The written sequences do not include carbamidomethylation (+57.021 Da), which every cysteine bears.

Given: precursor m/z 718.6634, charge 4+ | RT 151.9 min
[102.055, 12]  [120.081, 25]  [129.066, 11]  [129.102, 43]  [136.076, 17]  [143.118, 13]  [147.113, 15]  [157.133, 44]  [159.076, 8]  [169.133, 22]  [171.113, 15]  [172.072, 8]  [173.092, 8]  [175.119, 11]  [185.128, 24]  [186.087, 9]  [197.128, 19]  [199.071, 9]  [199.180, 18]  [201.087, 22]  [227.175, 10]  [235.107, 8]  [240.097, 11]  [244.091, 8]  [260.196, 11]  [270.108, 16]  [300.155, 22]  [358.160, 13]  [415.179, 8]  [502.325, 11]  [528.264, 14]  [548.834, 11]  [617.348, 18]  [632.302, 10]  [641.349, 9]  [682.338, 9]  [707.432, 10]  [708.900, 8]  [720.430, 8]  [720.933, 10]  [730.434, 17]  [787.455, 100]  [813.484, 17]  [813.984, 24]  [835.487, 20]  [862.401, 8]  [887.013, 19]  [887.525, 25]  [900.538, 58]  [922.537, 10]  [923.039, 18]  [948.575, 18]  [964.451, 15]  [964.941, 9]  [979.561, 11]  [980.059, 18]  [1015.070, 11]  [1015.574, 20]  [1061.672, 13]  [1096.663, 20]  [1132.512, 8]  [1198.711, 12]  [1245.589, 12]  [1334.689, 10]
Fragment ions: 147.113 = y1, 260.196 = y2, 502.325 = y4, 617.348 = y5, 730.434 = y6, 787.455 = y7, 900.538 = y8, 1096.663 = y10, 548.834 = y10++, 185.128 = b2, 300.155 = b3, 862.401 = b7, 1334.689 = b11, 129.102 = y1-H2O, 157.133 = a2, 358.160 = internal LDE, 415.179 = internal GLDE, 102.055 = immonium E, 120.081 = immonium F
Sequences that fit:
1) ALDFTQWLM[Oxidation]VLKISLPVIGLDELLK (99%)
Modified residues: oxidation on M9
Backbone bonds with an ion: 12 of 24
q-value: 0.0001
Taxon: Mus musculus
Measured neutral mass: 2870.624 Da

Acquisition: The material is from Mus musculus. The protease here was trypsin.